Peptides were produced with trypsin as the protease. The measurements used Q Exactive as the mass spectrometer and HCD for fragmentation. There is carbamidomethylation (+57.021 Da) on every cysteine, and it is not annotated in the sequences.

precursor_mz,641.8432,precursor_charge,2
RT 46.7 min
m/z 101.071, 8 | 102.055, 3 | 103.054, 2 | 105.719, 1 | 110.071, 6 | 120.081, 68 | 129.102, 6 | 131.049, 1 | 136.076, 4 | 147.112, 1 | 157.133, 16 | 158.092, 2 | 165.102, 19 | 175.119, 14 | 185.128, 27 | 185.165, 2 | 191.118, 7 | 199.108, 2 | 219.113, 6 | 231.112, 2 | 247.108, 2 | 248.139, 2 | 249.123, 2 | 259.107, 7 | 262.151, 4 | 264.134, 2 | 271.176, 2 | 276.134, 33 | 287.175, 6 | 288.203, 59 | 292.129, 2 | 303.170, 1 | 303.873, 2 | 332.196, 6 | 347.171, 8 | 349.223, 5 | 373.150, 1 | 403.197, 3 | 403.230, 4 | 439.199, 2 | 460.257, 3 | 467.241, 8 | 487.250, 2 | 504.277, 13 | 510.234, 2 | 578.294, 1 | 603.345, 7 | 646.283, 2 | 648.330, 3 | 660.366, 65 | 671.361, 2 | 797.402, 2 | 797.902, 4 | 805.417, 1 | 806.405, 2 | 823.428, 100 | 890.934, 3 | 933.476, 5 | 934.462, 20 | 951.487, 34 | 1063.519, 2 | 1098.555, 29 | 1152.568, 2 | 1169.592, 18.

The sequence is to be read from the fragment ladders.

Neutral mass 1281.672 Da (precursor m/z 641.8432, 2+).

Reading from the C-terminal end, the y series starts at water plus a proton (19.018):
y1 175.119: +156.101 = R
y2 288.203: +113.084 = L/I
y3 403.230: +115.027 = D
y4 504.277: +101.047 = T
y5 603.345: +99.068 = V
y6 660.366: +57.021 = G
y7 823.428: +163.062 = Y
y8 951.487: +128.059 = Q
y9 1098.555: +147.068 = F
y10 1169.592: +71.037 = A
Delta (MH+ - last y): 113.09 = L/I

With a proton (1.007) as the starting point, the b ladder from the N-terminus reads:
b2 185.128: +184.121 = a gap that fits A + L/I (order open)
b3 332.196: +147.068 = F
b4 460.257: +128.061 = Q

IAFQYGVTDLR, calculated mass 1281.672 Da, is the peptide that was matched. Note that the steps do not separate L from I.

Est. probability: 99%
Peak identities: [(823.428, "y(7)"), (120.081, "imm(F)"), (660.366, "y(6)"), (288.203, "y(2)"), (951.487, "y(8)"), (276.134, "int. FQ"), (1098.555, "y(9)"), (185.128, "b(2)"), (934.462, "y(8)-NH3"), (1169.592, "y(10)"), (157.133, "a(2)"), (175.119, "y(1)"), (504.277, "y(4)"), (347.171, "int. AFQ"), (467.241, "y(8)-H2O 2+"), (101.071, "imm(Q)"), (191.118, "int. AF-CO"), (603.345, "y(5)"), (332.196, "b(3)"), (219.113, "int. AF"), (933.476, "y(8)-H2O"), (136.076, "imm(Y)"), (403.230, "y(3)"), (460.257, "b(4)"), (271.176, "y(2)-NH3"), (264.134, "int. QY-CO"), (158.092, "y(1)-NH3"), (439.199, "int. FQY"), (806.405, "y(7)-NH3"), (292.129, "int. QY"), (510.234, "int. AFQY"), (487.250, "y(4)-NH3"), (1152.568, "y(10)-NH3"), (248.139, "int. FQ-CO"), (805.417, "y(7)-H2O")]